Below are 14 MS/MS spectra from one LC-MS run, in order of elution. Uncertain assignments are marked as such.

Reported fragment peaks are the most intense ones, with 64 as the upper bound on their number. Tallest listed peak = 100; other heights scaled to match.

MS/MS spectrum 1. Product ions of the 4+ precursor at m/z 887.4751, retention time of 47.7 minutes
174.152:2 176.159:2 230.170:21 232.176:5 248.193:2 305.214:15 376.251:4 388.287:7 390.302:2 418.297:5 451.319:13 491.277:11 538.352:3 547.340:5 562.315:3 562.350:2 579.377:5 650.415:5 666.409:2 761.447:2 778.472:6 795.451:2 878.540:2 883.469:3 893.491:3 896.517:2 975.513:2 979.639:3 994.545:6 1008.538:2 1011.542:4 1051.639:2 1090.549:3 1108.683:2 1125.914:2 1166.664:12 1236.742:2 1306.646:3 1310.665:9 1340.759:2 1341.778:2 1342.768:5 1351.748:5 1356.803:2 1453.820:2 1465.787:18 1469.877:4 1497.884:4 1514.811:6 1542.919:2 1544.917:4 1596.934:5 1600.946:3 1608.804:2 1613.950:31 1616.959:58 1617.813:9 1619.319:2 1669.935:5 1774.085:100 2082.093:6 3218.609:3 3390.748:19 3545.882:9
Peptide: (tmtpro)-ADAGK(tmtpro)DANNPAEN(deam)GDAK(tmtpro)TDQAQK(tmtpro) (highly likely)
Precursor mass error: +0.2 ppm
Protein's organism: Mus musculus
Neutral mass: 3545.871 Da
Matched peaks: 305.214 whole tag, 376.251 b_1, 451.319 y_1, 491.277 b_2, 562.315 b_3, 562.350 y_2-NH3, 579.377 y_2, 650.415 y_3, 761.447 y_4-NH3, 778.472 y_4, 893.491 y_5, 994.545 y_6, 1051.639 b_5, 1166.664 b_6, 1351.748 b_8, 1465.787 b_9, 1497.884 y_8, 1669.935 y_10, 2082.093 y_14

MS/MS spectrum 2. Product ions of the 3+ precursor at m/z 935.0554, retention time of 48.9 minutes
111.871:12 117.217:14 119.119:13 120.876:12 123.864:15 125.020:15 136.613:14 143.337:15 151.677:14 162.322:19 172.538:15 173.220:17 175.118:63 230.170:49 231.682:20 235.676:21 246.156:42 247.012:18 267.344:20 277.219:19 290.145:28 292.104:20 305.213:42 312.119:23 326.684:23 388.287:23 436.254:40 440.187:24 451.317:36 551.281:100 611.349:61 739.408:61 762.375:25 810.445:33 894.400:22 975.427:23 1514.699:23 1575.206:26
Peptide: (tmtpro)-MDPNC(cam)SC(cam)ASDGSC(cam)SC(cam)AGAC(cam)K(tmtpro) (highly likely)
Precursor mass error: -0.4 ppm
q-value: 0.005
Protein's organism: Mus musculus
Neutral mass: 2802.144 Da
Matched peaks: 305.213 whole tag, 436.254 b_1, 451.317 y_1, 551.281 b_2, 611.349 y_2, 739.408 y_4, 762.375 b_4, 810.445 y_5

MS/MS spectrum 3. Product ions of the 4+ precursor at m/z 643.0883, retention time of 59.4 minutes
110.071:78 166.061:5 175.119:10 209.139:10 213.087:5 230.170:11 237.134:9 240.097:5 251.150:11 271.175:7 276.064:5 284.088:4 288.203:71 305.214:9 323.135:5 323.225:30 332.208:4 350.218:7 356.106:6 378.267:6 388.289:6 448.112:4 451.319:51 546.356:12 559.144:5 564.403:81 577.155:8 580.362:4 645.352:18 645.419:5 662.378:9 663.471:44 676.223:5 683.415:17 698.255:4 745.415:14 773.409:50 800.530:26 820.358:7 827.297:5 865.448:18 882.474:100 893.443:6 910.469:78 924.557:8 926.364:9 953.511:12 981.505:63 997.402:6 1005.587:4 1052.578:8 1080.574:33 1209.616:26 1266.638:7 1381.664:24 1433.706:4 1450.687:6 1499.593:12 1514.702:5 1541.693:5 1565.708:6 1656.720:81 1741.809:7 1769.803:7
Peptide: (tmtpro)-QQTQ(-nh3)HAVEGDC(cam)DIHVLK(tmtpro) (about even); (tmtpro)-Q(-nh3)QTQHAVEGDC(cam)DIHVLK(tmtpro) (less likely); (tmtpro)-QQ(-nh3)TQHAVEGDC(cam)DIHVLK(tmtpro) (less likely)
Positional isomers that this scan does not fully resolve.
Neutral mass: 2568.324 Da
Matched peaks under the best match: 110.071 imm(H), 209.139 int HV-CO, 213.087 int TQ(-nh3), 237.134 int HV, 251.150 int IH, 276.064 int DC(cam), 305.214 whole tag, 350.218 int IHV, 448.112 int GDC(cam)D, 451.319 y_1, 564.403 y_2, 645.352 b_3-NH3, 662.378 b_3, 663.471 y_3, 745.415 a_4, 773.409 b_4, 800.530 y_4, 820.358 b_12-NH3++, 882.474 a_5, 893.443 b_5-NH3, 910.469 b_5, 953.511 a_6, 981.505 b_6, 1052.578 a_7, 1080.574 b_7, 1209.616 b_8, 1266.638 b_9, 1381.664 b_10, 1541.693 b_11, 1656.720 b_12, 1741.809 a_13, 1769.803 b_13

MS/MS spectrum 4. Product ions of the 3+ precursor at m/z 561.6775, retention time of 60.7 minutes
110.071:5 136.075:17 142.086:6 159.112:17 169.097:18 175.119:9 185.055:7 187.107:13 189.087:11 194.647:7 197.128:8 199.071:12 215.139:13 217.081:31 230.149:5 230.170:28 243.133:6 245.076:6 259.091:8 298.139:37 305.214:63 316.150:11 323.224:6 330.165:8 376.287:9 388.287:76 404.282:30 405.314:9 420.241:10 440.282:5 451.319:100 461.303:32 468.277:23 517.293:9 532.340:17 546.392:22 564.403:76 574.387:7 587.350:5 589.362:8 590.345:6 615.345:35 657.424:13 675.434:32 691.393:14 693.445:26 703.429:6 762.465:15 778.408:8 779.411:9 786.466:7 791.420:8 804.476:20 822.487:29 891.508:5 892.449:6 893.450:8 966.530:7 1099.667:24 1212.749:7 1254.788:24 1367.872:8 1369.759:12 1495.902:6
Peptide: VSELK(tmtpro)EELK(tmtpro) (almost certain)
Precursor mass error: -0.3 ppm
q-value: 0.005
Protein's organism: Mus musculus
Neutral mass: 1682.011 Da
Matched peaks: 159.112 a_2, 169.097 b_2-H2O, 187.107 b_2, 298.139 b_3-H2O, 305.214 whole tag, 316.150 b_3, 330.165 int SEL, 451.319 y_1, 546.392 y_2-H2O, 564.403 y_2, 675.434 y_3-H2O, 691.393 int K(tmtpro)EE, 693.445 y_3, 762.465 int SELK(tmtpro), 804.476 y_4-H2O, 822.487 y_4, 1254.788 y_5, 1367.872 y_6

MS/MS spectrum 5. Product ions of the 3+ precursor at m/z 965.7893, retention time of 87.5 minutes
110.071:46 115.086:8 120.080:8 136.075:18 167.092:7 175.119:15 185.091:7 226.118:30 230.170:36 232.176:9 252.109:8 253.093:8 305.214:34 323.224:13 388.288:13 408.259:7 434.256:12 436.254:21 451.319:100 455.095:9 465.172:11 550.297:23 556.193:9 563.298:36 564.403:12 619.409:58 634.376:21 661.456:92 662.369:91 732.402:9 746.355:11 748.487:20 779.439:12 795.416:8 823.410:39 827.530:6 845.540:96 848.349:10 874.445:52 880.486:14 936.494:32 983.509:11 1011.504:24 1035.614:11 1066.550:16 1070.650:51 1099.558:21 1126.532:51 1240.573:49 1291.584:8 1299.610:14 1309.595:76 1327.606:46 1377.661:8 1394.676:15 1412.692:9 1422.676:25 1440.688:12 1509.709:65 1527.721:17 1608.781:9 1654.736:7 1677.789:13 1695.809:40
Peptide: (tmtpro)-MNLC(cam)LYC(cam)GN(deam)GGHFADTC(cam)PAK(tmtpro) (highly likely)
Precursor mass error: -0.3 ppm
Protein's organism: Mus musculus
Neutral mass: 2894.346 Da
Matched peaks: 110.071 imm(H), 120.080 imm(F), 136.075 imm(Y), 252.109 int GGH, 305.214 whole tag, 408.259 a_1, 436.254 b_1, 451.319 y_1, 550.297 b_2, 619.409 y_3, 779.439 y_4, 795.416 a_4, 823.410 b_4, 880.486 y_5, 936.494 b_5, 1066.550 y_7, 1099.558 b_6

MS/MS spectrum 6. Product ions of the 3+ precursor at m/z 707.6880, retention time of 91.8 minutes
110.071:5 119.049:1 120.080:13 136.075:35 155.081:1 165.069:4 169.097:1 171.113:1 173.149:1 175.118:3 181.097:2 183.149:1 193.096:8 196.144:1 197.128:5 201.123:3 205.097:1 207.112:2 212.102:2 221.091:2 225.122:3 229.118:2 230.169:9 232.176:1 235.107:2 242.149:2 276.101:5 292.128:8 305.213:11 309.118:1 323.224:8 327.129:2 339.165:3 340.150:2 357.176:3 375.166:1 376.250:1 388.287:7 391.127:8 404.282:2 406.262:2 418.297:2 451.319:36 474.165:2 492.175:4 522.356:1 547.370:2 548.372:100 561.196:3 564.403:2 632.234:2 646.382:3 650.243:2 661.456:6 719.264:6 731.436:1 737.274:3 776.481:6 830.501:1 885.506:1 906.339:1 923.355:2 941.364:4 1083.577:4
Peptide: M(ox)QDTSASFGYQLDLPK(tmtpro) (almost certain)
Precursor mass error: +0.1 ppm
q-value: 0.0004
Protein's organism: Mus musculus
Neutral mass: 2120.042 Da
Matched peaks: 120.080 imm(F), 136.075 imm(Y), 193.096 int GY-CO, 201.123 int LD-CO, 205.097 int FG, 207.112 int SF-CO, 212.102 b_2-CH4SO, 221.091 int GY, 229.118 int LD, 235.107 int SF, 242.149 int QL, 276.101 b_2, 292.128 int YQ, 305.213 whole tag, 327.129 b_3-CH4SO, 357.176 int QLD, 391.127 b_3, 451.319 y_1, 474.165 b_4-H2O, 492.175 b_4, 548.372 y_2, 561.196 b_5-H2O, 632.234 b_6-H2O, 650.243 b_6, 661.456 y_3, 719.264 b_7-H2O, 737.274 b_7, 776.481 y_4, 923.355 b_9-H2O, 941.364 b_9

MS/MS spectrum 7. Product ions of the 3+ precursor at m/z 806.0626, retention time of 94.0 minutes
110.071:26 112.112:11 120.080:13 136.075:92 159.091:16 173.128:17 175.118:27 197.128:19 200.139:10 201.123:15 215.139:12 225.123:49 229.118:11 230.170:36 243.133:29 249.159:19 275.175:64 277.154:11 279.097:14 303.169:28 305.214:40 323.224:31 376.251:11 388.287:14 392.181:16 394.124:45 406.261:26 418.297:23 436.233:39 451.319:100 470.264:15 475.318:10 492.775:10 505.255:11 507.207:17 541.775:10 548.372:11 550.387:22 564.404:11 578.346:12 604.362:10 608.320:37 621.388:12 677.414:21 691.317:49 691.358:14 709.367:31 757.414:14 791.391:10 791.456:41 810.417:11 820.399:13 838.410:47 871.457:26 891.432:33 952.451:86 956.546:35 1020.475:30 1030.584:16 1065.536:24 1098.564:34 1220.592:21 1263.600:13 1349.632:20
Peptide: (tmtpro)-SSETENIESLETVGEC(cam)LGR at M+2 (almost certain)
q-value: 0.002
Protein's organism: Mus musculus
Neutral mass: 2415.166 Da (M+2 peak)
Matched peaks: 175.118 y_1, 305.214 whole tag, 505.255 y_4, 608.320 b_3, 691.317 y_6, 691.358 b_4-H2O, 709.367 b_4, 810.417 a_5, 820.399 b_5-H2O, 838.410 b_5, 891.432 y_8, 952.451 b_6, 1020.475 y_9, 1065.536 b_7, 1220.592 y_11, 1263.600 b_9-H2O, 1349.632 y_12

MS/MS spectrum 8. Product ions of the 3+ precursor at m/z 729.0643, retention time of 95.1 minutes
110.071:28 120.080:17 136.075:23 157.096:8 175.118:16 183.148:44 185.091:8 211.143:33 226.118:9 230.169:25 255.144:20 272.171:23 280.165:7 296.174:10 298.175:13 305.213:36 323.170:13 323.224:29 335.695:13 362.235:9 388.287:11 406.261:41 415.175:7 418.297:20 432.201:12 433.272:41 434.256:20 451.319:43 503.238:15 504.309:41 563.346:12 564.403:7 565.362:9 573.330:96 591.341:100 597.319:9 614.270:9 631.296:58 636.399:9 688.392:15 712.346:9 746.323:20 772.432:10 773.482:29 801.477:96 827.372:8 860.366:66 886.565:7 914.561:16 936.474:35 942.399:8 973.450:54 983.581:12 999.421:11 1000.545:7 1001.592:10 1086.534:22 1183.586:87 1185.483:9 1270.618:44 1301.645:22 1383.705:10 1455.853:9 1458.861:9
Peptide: (tmtpro)-QASPLISPLLNDQAC(cam)PR at M+1 (almost certain)
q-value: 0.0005
Protein's organism: Mus musculus
Neutral mass: 2184.171 Da (M+1 peak)
Matched peaks: 157.096 int SP-CO, 175.118 y_1, 183.148 int PL-CO, 185.091 int SP, 211.143 int PL, 255.144 y_2-NH3, 272.171 y_2, 280.165 int SPL-H2O, 298.175 int SPL, 305.213 whole tag, 415.175 y_3-NH3, 432.201 y_3, 433.272 b_1, 503.238 y_4, 504.309 b_2, 563.346 a_3, 573.330 b_3-H2O, 591.341 b_3, 614.270 y_5-NH3, 631.296 y_5, 688.392 b_4, 746.323 y_6, 773.482 a_5, 801.477 b_5, 860.366 y_7, 886.565 a_6, 914.561 b_6, 973.450 y_8, 983.581 b_7-H2O, 1001.592 b_7, 1086.534 y_9, 1183.586 y_10, 1270.618 y_11, 1383.705 y_12

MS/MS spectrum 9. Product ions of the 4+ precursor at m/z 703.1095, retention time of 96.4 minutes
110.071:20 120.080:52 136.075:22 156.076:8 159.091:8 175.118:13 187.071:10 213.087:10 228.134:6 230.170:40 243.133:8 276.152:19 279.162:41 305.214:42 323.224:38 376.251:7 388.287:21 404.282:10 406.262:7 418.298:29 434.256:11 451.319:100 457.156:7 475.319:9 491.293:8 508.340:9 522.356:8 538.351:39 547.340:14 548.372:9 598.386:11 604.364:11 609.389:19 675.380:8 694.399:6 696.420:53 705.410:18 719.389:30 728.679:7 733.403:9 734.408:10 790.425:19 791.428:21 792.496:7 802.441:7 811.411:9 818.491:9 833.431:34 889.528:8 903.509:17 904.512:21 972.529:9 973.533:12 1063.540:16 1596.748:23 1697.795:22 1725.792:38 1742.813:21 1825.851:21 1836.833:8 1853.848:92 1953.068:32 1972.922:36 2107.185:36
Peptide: (tmtpro)-LGEDNINVVEGNEQFISASK(tmtpro), carrying a calcium ion in place of two protons (+37.947 Da) at an undetermined site (highly likely)
Protein's organism: Bos taurus
Neutral mass: 2808.409 Da
Matched peaks: 120.080 imm(F), 187.071 int GE, 228.134 int NI, 305.214 whole tag, 418.298 b_1, 451.319 y_1, 475.319 b_2, 538.351 y_2, 604.364 b_3, 609.389 y_3, 696.420 y_4, 719.389 b_4, 833.431 b_5, 1596.748 b_12, 1697.795 a_13, 1725.792 b_13, 1825.851 a_14, 1836.833 b_14-NH3, 1853.848 b_14

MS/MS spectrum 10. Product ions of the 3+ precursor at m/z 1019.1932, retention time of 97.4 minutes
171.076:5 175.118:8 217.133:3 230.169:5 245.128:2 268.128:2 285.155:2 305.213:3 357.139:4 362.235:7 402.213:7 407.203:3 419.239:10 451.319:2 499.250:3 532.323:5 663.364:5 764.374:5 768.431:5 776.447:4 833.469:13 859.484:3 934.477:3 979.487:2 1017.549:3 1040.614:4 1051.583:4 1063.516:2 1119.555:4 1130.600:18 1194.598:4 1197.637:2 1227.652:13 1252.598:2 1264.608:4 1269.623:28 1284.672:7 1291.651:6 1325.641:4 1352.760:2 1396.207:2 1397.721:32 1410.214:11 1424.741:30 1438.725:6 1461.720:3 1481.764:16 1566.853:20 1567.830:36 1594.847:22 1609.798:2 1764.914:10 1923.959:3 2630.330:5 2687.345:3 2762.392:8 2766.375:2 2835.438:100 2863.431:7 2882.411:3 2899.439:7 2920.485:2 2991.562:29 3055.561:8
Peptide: (tmtpro)-GPP(ox)GRP(ox)GLP(ox)GADGLP(ox)GPP(ox)GTM(ox)LMLPFR (less likely)
Neutral mass: 3054.558 Da
Matched peaks: 175.118 y_1, 268.128 int PP(ox)G, 305.213 whole tag, 357.139 int P(ox)GAD, 362.235 b_1, 402.213 y_3-NH3, 419.239 y_3, 532.323 y_4, 663.364 y_5, 768.431 b_5-NH3, 776.447 y_6, 859.484 y_7-CH4SO, 1017.549 y_9-CH4SO, 1051.583 b_8-NH3, 1130.600 y_10-CH4SO, 1194.598 y_10, 1227.652 y_11-CH4SO, 1284.672 y_12-CH4SO, 1291.651 y_11, 1397.721 y_13-CH4SO, 1424.741 b_12, 1461.720 y_13, 1481.764 b_13, 1566.853 a_14, 1567.830 y_15-CH4SO, 1594.847 b_14, 1764.914 b_16, 1923.959 y_19-CH4SO, 2630.330 y_26-CH4SO, 2863.431 b_26-H2O, 3055.561 parent

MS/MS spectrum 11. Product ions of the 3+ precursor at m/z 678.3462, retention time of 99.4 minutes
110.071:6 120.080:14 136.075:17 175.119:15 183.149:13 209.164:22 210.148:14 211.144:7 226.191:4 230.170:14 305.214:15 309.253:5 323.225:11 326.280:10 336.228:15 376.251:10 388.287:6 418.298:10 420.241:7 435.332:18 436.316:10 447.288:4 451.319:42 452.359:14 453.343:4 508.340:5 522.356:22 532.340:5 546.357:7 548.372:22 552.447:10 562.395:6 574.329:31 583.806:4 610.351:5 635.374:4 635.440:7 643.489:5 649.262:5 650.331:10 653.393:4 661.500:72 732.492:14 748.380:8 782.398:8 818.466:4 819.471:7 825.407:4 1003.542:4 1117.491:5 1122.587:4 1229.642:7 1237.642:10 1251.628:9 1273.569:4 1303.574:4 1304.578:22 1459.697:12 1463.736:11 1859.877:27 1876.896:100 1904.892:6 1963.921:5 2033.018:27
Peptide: none found
Neutral mass: 2032.017 Da

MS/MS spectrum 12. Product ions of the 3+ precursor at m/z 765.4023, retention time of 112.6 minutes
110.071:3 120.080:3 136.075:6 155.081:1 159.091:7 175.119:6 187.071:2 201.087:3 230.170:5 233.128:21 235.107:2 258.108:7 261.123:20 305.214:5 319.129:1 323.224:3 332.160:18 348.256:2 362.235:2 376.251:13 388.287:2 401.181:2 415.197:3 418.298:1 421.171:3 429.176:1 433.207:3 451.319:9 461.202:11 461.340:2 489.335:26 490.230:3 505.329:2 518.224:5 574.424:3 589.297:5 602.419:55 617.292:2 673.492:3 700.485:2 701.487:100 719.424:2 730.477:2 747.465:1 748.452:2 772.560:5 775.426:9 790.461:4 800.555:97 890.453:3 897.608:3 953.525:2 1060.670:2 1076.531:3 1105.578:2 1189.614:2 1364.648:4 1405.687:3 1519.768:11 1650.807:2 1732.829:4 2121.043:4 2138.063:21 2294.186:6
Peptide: (tmtpro)-TRPTESELWDMWAVIR (highly likely)
Precursor mass error: +0.0 ppm
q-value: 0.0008
Protein's organism: Mus musculus
Neutral mass: 2293.185 Da
Matched peaks: 159.091 imm(W), 175.119 y_1, 305.214 whole tag, 775.426 y_6, 890.453 y_7, 1076.531 y_8, 1105.578 b_7, 1189.614 y_9, 1405.687 y_11, 1519.768 b_10, 1650.807 b_11, 1732.829 y_14, 2294.186 parent

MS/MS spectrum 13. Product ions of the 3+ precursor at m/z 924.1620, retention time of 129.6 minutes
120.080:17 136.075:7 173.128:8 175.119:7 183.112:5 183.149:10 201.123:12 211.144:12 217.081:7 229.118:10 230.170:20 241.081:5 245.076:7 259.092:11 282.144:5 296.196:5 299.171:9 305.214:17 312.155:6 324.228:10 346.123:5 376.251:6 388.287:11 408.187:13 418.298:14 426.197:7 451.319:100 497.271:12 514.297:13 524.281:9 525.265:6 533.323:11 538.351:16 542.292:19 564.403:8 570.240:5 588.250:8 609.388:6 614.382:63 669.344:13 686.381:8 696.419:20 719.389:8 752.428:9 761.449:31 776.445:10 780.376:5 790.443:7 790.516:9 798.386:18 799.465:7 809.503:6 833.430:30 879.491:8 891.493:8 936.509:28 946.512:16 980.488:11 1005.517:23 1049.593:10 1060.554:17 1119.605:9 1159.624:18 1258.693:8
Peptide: QGLSGVPILSEEELSLLDEFYK(tmtpro) (highly likely)
Precursor mass error: -0.3 ppm
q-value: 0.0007
Protein's organism: Mus musculus
Neutral mass: 2769.464 Da
Matched peaks: 120.080 imm(F), 136.075 imm(Y), 282.144 b_3-NH3, 299.171 b_3, 305.214 whole tag, 324.228 int PIL, 346.123 int SEE, 426.197 b_5-NH3, 451.319 y_1, 514.297 a_6, 524.281 b_6-H2O, 525.265 b_6-NH3, 542.292 b_6, 614.382 y_2, 669.344 int PILSEE, 752.428 b_8, 761.449 y_3, 1005.517 y_5

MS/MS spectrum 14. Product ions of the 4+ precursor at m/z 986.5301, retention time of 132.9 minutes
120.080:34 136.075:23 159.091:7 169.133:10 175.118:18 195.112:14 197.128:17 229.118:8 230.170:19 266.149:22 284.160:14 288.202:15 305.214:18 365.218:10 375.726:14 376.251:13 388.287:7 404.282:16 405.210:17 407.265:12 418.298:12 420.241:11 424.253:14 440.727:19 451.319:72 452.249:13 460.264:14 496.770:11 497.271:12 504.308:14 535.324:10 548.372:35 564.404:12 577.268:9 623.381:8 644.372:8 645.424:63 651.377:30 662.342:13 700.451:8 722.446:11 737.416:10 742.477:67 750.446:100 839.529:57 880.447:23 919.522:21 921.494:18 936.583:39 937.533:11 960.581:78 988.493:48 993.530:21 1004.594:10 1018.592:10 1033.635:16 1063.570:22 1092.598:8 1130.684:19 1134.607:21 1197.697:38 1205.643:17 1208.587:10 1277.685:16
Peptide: (tmtpro)-VMTTLSVLLGVDLGSM(ox)DEEEEAATPPPPPPPK(tmtpro) at M+1 (highly likely)
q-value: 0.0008
Protein's organism: Mus musculus
Neutral mass: 3942.091 Da (M+1 peak)
Matched peaks: 305.214 whole tag, 404.282 b_1, 451.319 y_1, 535.324 b_2, 548.372 y_2, 645.424 y_3, 737.416 b_4, 742.477 y_4, 839.529 y_5, 919.522 b_6-H2O, 936.583 y_6, 937.533 b_6, 1018.592 b_7-H2O, 1033.635 y_7, 1130.684 y_8

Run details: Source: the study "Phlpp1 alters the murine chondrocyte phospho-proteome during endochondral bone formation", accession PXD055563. The biological source of the sample is Mus musculus. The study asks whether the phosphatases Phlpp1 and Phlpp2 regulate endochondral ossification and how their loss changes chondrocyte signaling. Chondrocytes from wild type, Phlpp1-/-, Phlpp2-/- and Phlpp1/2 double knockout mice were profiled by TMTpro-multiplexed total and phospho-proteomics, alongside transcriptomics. Conditions of this sample: material: chondrocytes; extract: total protein (unenriched); fraction: 09. enzyme=trypsin. Spectra were acquired on Orbitrap Fusion Lumos.